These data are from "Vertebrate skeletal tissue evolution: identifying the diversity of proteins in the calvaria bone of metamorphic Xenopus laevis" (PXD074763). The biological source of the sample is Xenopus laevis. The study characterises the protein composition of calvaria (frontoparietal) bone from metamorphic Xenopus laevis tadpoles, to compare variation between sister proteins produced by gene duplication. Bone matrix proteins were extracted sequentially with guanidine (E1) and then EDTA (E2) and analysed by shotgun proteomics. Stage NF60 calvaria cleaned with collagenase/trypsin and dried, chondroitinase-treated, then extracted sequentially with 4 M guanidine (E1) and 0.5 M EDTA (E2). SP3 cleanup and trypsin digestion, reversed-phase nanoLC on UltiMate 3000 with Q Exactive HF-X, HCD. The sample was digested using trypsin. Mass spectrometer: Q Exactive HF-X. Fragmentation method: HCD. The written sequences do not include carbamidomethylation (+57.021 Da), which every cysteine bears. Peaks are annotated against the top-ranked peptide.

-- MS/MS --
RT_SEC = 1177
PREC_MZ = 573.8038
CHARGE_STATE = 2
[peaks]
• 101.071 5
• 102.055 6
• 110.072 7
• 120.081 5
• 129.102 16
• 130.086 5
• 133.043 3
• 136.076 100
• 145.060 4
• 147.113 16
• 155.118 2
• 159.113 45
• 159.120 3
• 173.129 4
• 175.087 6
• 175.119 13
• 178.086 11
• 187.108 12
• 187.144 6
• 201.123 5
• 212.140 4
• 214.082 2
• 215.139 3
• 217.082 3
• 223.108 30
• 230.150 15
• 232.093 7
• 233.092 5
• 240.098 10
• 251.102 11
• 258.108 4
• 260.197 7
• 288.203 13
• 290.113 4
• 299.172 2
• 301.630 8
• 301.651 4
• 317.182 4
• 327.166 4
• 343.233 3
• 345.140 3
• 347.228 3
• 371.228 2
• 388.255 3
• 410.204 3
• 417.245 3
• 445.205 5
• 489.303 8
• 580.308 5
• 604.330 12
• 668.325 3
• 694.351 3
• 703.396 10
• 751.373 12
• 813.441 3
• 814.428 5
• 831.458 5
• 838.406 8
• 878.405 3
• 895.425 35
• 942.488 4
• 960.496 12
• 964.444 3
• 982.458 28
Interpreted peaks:
y1 +K 147.113
y2 +I 260.197
y3 +Q 388.255
y4 +T 489.303
y5 +D 604.330
y6 +V 703.396
y7 +Q 831.458
y8 +E 960.496
b2 +SV 187.108
y1-H2O 129.102
y1-NH3 130.086
y3-NH3 371.228
y7-H2O 813.441
y7-NH3 814.428
y8-H2O 942.488
a2 159.113
internal DTQ 345.140
imm Q 101.071
imm E 102.055
First choice: SVEQVDTQIK 99%
PTMs: none; Molecular formula: C48H83N13O19; Monoisotopic mass: 1145.5928 Da; Precursor mass error: +0.2 ppm; Matched intensity: 30%; Bonds covered: 8 of 9; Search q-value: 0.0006; Neutral mass: 1145.593 Da
Looks chimeric with: YSGSGNYELR/2 at m/z 573.27, with y1 175.119, b2 251.102, y2 288.203, y3 417.245, y4 580.308, y5 694.351, y6 751.373, y7 838.406, y8 895.425, y9 982.458